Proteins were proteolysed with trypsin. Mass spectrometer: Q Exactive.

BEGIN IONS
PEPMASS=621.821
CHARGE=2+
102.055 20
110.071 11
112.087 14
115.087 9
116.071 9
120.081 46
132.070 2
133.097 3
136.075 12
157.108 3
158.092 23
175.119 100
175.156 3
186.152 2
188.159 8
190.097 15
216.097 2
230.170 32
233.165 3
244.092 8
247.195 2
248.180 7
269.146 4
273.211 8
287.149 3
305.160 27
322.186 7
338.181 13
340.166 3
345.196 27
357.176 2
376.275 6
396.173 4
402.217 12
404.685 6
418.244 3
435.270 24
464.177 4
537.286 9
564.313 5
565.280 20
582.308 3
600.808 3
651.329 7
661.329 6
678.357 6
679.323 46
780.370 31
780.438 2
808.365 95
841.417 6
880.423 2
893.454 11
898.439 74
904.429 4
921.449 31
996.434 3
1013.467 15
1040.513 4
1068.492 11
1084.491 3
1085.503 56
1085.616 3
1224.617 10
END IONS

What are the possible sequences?
[TMT6plex]-DGYNEIFR (confidence 0.99)

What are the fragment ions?
175.119 y1 +R | 322.186 y2 +F | 435.270 y3 +I | 564.313 y4 +E | 678.357 y5 +N | 841.417 y6 +Y | 898.439 y7 +G | 345.196 b1 +[TMT6plex]-D | 402.217 b2 +G | 565.280 b3 +Y | 679.323 b4 +N | 808.365 b5 +E | 921.449 b6 +I | 157.108 y1-H2O | 158.092 y1-NH3 | 305.160 y2-NH3 | 418.244 y3-NH3 | 661.329 y5-NH3 | 880.423 y7-H2O | 904.429 b6-NH3 | 537.286 a3 | 651.329 a4 | 780.370 a5 | 893.454 a6 | 216.097 int(NE-CO) | 244.092 int(NE) | 357.176 int(NEI) | 464.177 int(GYNE) | 102.055 Imm-E | 112.087 Imm-R-NH3 | 120.081 Imm-F | 136.075 Imm-Y | 230.170 intact tag